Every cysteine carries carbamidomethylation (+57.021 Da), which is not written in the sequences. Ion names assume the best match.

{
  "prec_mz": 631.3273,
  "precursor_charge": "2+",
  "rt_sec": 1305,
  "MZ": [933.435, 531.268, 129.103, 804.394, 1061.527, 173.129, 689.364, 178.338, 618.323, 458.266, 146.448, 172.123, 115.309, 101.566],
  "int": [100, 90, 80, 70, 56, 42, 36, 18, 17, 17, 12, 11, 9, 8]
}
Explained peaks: y6 = 618.323; y7 +A = 689.364; y8 +N(deam) = 804.394; y9 +E = 933.435; y10 +K = 1061.527; y10^2 = 531.268; b4 = 458.266; a2 = 173.129
Top candidate: SIKEN(deam)ASAGVER
Certainty: good
Next best: none
Modifications: deamidation on N5; Chemical formula: C51H88N16O21; Calculated monoisotopic mass: 1260.6310 Da; Precursor error: +7.2 ppm; Bond coverage: 5 of 11; Order not fixed by the main ion series: S1-I2, S7-R12

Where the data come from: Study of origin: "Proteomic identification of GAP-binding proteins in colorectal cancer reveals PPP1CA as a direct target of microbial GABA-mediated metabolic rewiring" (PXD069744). Sampled organism(s): Homo sapiens. Experimental condition: strain: RKO; material: cell lysate; health: colorectal cancer; treatment: glyceraldehyde 3-phosphate. The digest was prepared with trypsin. These are HCD spectra acquired on Orbitrap Fusion Lumos.